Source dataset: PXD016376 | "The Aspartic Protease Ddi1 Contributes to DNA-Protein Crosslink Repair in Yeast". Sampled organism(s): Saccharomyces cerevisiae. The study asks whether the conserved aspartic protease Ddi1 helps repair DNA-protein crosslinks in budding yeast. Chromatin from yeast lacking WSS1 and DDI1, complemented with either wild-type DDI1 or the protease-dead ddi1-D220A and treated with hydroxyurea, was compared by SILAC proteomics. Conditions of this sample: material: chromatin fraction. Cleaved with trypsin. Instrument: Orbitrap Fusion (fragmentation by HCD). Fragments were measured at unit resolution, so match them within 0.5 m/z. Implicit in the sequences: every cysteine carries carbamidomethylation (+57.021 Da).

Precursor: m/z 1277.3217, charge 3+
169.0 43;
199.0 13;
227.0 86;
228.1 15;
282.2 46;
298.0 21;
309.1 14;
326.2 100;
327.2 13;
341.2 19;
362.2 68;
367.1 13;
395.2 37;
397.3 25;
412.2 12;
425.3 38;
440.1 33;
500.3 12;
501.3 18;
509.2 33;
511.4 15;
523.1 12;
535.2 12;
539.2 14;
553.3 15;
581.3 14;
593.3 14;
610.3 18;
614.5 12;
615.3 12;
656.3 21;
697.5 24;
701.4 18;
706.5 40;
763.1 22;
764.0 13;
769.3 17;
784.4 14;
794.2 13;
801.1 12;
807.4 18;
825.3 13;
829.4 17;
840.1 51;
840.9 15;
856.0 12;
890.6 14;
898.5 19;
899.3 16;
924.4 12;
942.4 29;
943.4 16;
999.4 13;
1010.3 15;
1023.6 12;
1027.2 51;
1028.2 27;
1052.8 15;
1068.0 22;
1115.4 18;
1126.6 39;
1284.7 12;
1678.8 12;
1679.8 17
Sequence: VASNEAEQLGDLTTLANPEVVPAIISAVENQFFSQK
Conf.: probable, 90%
Modifications: none | Theoretical neutral mass: 3828.9422 Da | Precursor error: +0.3 ppm | Share of listed intensity explained: 31% | Cleavages seen: 15 of 35 | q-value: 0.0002 | Protein: Acetyl-coenzyme A synthetase 2 (ACS2, P52910) | Residues the ladder does not order: V1-E5, A6-E7, D11-L12, T13-V20, P22-I25, S26-A27, V28-E29, S34-K36
Annotation: {"362.2": "y3", "509.2": "y4", "656.3": "y5", "784.4": "y6", "898.5": "y7", "1126.6": "y9", "1284.7": "y11", "1678.8": "y15", "840.1": "y15²⁺", "501.3": "b5", "701.4": "b7", "829.4": "b8", "942.4": "b9", "999.4": "b10", "614.5": "b12²⁺", "1027.2": "b20²⁺", "924.4": "b9-H2O", "943.4": "b9 isotope"}